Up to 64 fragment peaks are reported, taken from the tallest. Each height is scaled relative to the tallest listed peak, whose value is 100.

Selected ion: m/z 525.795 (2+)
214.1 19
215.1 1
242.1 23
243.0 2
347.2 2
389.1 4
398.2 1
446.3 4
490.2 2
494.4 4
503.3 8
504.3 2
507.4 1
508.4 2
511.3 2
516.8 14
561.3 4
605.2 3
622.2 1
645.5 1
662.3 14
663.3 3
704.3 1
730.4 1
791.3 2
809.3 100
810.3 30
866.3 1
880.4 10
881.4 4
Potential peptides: {"(cam)-LAFTDVSIK": "moderate"}
Measured neutral mass: 1049.575 Da
Peak labels: 809.3: y7+, 810.3: y7+ iso1, 242.1: b2+, 214.1: a2+, 662.3: y6+, 516.8: parent-H2O++, 880.4: y8+, 389.1: b3+, 561.3: y5+, 881.4: y8+ iso1, 446.3: y4+, 663.3: y6+ iso1, 605.2: b5+, 347.2: y3+, 490.2: b4+, 704.3: b6+

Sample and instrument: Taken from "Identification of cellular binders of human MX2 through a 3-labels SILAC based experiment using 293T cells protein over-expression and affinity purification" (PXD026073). The sample under study is from Homo sapiens. Recorded for this sample: strain: 293T; material: cell lysate; extract: streptavidin affinity purification. The proteins underwent trypsin digestion. The mass spectrometer was LTQ Orbitrap Velos. Fragment m/z values are accurate only to about 0.5.